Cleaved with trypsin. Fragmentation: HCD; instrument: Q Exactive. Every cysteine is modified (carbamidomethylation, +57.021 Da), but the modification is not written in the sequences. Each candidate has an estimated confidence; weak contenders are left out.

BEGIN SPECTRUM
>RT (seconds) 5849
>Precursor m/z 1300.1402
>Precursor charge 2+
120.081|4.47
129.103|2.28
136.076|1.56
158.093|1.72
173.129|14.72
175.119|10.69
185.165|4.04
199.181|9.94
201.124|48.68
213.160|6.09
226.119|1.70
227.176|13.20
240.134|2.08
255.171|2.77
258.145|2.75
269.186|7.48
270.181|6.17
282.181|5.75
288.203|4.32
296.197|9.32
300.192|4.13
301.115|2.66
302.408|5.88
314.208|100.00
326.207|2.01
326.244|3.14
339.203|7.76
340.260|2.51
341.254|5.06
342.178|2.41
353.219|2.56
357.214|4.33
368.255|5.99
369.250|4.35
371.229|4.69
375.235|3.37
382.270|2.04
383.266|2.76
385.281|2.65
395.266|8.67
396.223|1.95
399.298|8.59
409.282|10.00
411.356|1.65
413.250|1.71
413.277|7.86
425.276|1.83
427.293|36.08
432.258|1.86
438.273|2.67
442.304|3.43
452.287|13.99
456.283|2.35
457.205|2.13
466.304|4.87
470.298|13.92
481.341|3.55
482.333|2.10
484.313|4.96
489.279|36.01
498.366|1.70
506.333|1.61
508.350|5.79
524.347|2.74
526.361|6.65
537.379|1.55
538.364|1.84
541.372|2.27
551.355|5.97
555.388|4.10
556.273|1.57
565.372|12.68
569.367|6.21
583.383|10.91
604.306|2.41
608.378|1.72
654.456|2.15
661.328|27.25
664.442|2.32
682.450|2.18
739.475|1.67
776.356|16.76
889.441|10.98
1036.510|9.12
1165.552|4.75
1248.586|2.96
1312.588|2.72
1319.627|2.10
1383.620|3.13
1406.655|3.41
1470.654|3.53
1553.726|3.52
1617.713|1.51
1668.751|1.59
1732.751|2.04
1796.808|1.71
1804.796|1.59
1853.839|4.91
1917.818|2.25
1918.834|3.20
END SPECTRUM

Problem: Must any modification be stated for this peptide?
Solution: The answer is yes: oxidation on M15.

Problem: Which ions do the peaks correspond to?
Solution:
175.119 → y1+ +R
288.203 → y2+ +L
375.235 → y3+ +S
432.258 → y4+ +G
489.279 → y5+ +G
604.306 → y6+ +D
661.328 → y7+ +G
776.356 → y8+ +D
889.441 → y9+ +L
1036.510 → y10+ +F
1165.552 → y11+ +E
1312.588 → y12+ +M(+15.99)
1383.620 → y13+ +A
1470.654 → y14+ +S
1617.713 → y15+ +F
1732.751 → y16+ +D
1917.818 → y19+ +GGA
201.124 → b2+ +SI
314.208 → b3+ +I
427.293 → b4+ +I
526.361 → b5+ +V
583.383 → b6+ +G
682.450 → b7+ +V
739.475 → b8+ +G
158.093 → y1-NH3+
1248.586 → y12-CH4SO+
1319.627 → y13-CH4SO+
1406.655 → y14-CH4SO+
1553.726 → y15-CH4SO+
1668.751 → y16-CH4SO+
1796.808 → y18-CH4SO+
1853.839 → y19-CH4SO+
296.197 → b3-H2O+
409.282 → b4-H2O+
508.350 → b5-H2O+
565.372 → b6-H2O+
664.442 → b7-H2O+
173.129 → a2+
399.298 → a4+
498.366 → a5+
555.388 → a6+
654.456 → a7+
185.165 → int(IV-CO)
199.181 → int(II-CO)
213.160 → int(IV)
227.176 → int(II)
240.134 → int(GSL-H2O)
258.145 → int(GSL)
270.181 → int(IVG)
301.115 → int(GGAD)
326.244 → int(IIV)
340.260 → int(III)
369.250 → int(IVGV)
383.266 → int(IIVG)
120.081 → imm F
1918.834 → y19+ isotope

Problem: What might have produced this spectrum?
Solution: SIIIVGVGGADFSAM(+15.99)EFLDGDGGSLR (secure)